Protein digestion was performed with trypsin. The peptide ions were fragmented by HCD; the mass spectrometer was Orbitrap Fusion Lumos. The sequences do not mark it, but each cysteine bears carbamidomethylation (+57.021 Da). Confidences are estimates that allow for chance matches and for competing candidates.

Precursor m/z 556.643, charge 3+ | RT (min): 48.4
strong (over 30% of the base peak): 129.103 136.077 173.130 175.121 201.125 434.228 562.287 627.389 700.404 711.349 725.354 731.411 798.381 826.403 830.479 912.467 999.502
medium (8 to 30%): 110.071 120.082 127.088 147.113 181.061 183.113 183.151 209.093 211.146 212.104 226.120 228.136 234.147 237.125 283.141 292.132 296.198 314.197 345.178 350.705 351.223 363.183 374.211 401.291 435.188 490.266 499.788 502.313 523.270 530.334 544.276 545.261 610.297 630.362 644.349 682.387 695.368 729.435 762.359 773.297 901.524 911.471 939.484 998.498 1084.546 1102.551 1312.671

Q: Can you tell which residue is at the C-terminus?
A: Lysine, symbol K.

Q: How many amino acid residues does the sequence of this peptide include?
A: It contains 14 residues.

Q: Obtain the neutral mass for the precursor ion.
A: Take the m/z, subtract 1.00728, multiply what remains by 3, and you get 1666.907 Da.

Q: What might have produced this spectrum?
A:
  INKPIYLTYQAESK: 99%

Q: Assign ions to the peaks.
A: 136.077 -> immonium Y, 826.403 -> y7, 725.354 -> y6, 129.103 -> y1-18, 434.228 -> y4, 562.287 -> y5, 234.147 -> y2, 545.261 -> y5-17, 729.435 -> b6, 939.484 -> y8, 374.211 -> internal PIY, 345.178 -> y3-18, 1102.551 -> y9, 147.113 -> y1, 544.276 -> y5-18, 228.136 -> b2, 1084.546 -> y9-18
Probably mixed in: ISISTSGGSFR/2 at m/z 556.29, with 175.121 -> y1, 201.125 -> b2, 523.270 -> y5, 610.297 -> y6, 711.349 -> y7, 798.381 -> y8, 911.471 -> y9, 998.498 -> y10